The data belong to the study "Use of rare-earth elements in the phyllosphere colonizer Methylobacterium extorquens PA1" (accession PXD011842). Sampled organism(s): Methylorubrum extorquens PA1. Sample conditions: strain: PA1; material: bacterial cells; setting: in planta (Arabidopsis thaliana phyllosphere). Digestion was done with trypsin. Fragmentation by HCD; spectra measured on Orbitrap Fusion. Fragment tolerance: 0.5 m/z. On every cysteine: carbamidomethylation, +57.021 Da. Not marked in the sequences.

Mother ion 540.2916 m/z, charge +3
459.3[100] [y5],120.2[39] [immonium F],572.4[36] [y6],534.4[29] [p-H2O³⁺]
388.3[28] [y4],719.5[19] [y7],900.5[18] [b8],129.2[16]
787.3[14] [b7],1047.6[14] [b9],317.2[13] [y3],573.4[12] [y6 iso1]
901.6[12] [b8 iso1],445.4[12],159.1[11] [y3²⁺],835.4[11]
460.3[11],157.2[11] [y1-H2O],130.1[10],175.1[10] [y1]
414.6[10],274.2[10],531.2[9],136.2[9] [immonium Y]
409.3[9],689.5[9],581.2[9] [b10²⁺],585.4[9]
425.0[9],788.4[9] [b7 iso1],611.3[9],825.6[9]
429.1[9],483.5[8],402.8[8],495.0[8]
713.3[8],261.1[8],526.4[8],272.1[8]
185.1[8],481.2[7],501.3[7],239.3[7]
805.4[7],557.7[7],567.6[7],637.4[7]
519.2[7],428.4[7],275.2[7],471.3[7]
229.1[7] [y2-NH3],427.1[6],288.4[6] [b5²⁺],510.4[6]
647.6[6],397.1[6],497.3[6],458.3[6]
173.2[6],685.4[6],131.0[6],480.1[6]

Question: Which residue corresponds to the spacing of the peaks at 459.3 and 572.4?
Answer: With a residue mass of 113.1, leucine or isoleucine (L/I) matches the gap of 113.1.

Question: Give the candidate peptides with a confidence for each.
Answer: YAKPDPDLFLAAAAR [0.99]

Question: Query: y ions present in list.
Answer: y1, y3, y4, y5, y6 and y7.

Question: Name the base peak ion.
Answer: m/z 459.3 is due to y5, that is, the last 5 residues (AAAAR), charge 1+.